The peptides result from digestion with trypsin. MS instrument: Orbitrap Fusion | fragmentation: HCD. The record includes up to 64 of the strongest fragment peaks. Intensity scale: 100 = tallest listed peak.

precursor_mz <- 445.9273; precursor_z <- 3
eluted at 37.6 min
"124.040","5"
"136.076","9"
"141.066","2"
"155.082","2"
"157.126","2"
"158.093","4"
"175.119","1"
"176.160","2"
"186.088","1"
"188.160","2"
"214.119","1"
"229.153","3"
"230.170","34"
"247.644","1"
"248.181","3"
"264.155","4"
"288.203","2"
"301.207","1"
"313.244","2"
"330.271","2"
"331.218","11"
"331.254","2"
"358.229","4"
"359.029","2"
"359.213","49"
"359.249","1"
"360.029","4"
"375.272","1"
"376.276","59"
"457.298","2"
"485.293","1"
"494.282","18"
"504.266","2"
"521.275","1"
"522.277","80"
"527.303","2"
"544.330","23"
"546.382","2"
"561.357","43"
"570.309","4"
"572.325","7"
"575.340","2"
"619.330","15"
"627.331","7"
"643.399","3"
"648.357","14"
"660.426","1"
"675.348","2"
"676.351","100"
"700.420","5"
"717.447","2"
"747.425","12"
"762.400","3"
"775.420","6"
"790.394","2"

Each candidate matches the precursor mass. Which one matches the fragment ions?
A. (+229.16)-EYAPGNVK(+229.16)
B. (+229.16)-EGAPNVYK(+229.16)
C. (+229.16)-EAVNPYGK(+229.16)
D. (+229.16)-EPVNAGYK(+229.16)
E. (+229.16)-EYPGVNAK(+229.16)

It's E: (+229.16)-EYPGVNAK(+229.16).

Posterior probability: 0.99
Interpreted peaks: 136.076 -> immonium Y, 155.082 -> int. PG, 158.093 -> int. NA-CO, 186.088 -> int. NA, 214.119 -> int. VN, 230.170 -> tag ion, 331.218 -> a1, 359.213 -> b1, 359.249 -> y1-NH3, 376.276 -> y1, 494.282 -> a2, 504.266 -> b2-H2O, 522.277 -> b2, 544.330 -> y3-NH3, 561.357 -> y3, 619.330 -> b3, 643.399 -> y4-NH3, 648.357 -> a4, 660.426 -> y4, 676.351 -> b4, 700.420 -> y5-NH3, 717.447 -> y5, 747.425 -> a5, 775.420 -> b5